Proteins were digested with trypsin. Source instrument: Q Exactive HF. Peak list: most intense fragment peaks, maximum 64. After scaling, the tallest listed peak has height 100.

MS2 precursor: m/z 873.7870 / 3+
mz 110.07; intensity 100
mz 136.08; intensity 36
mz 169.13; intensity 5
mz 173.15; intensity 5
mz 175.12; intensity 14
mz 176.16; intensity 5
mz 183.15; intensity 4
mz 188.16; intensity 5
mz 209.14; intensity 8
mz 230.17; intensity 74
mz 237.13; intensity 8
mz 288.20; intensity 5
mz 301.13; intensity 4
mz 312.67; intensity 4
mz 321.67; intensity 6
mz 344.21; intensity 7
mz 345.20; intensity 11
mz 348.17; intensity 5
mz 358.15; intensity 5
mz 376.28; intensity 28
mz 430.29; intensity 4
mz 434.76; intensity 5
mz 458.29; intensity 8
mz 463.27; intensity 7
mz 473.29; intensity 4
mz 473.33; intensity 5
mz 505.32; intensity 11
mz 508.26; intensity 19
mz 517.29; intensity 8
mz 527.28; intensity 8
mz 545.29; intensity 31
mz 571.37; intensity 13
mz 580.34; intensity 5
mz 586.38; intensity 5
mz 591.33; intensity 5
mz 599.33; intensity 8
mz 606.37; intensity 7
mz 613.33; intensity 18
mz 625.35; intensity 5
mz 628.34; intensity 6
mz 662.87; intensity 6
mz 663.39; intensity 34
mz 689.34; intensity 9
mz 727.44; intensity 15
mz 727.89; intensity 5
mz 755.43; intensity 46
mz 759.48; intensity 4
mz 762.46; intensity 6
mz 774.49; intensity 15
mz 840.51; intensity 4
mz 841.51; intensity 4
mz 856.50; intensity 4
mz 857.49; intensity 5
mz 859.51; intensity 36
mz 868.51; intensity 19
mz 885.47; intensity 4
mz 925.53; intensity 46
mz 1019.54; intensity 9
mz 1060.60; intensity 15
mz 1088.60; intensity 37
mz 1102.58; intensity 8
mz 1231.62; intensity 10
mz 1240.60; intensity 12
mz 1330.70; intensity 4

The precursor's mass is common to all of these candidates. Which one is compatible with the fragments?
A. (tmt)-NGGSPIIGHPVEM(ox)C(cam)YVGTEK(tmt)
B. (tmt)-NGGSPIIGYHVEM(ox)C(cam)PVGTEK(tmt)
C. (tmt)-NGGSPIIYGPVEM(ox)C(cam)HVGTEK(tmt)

B fits best.

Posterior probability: 99%
Fragment annotation: 376.28 is y_1, 505.32 is y_2, 606.37 is y_3, 663.39 is y_4, 762.46 is y_5, 859.51 is y_6, 1019.54 is y_7, 344.21 is b_1, 545.29 is b_4, 755.43 is b_6, 868.51 is b_7, 925.53 is b_8, 1088.60 is b_9, 613.33 is b_10^2+, 662.87 is b_11^2+, 1102.58 is y_8-CH4SO, 1231.62 is y_9-CH4SO, 1330.70 is y_10-CH4SO, 689.34 is y_10-NH3^2+, 527.28 is b_4-H2O, 517.29 is a_4, 840.51 is a_7, 1060.60 is a_9, 209.14 is int. HV-CO, 237.13 is int. HV, 301.13 is int. YH, 358.15 is int. GYH, 110.07 is Imm-H, 136.08 is Imm-Y, 230.17 is cleaved tag